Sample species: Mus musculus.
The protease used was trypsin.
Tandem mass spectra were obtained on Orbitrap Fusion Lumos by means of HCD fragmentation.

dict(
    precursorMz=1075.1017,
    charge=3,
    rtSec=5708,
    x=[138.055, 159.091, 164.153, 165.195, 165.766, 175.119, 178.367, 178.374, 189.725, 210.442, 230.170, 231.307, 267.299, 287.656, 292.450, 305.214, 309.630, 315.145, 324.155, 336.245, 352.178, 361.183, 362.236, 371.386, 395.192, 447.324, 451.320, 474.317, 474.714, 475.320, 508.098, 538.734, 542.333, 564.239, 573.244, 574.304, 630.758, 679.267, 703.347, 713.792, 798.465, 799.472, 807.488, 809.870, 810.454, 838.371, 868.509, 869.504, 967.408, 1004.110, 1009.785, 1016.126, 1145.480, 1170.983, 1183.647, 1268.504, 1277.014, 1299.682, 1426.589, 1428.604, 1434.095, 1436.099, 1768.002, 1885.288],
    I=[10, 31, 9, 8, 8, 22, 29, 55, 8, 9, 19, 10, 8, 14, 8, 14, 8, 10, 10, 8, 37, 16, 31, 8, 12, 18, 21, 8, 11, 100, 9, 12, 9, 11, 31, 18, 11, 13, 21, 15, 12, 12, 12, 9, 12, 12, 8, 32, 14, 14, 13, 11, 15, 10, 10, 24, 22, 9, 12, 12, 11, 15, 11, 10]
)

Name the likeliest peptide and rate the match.
* (tmtpro)-GLPPEAWQEEC(cam)PS(ph)DS(ph)EEDEGRGER (confidence 0.99)

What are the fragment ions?
175.119: y1, 361.183: y3, 574.304: y5, 287.656: y5^2, 703.347: y6, 352.178: y6^2, 538.734: y9^2, 362.236: b1, 475.320: b2, 798.465: b5, 869.504: b6, 1183.647: b8, 1145.480: y10-98, 573.244: y10-98^2, 630.758: y11-98^2, 447.324: a2, 315.145: internal WQ, 324.155: internal PPE, 395.192: internal PPEA, 159.091: imm(W), 305.214: tag ion, 799.472: b5 isotope

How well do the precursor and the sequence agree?
The error is +0.7 ppm, given a calculated m/z of 1075.1010.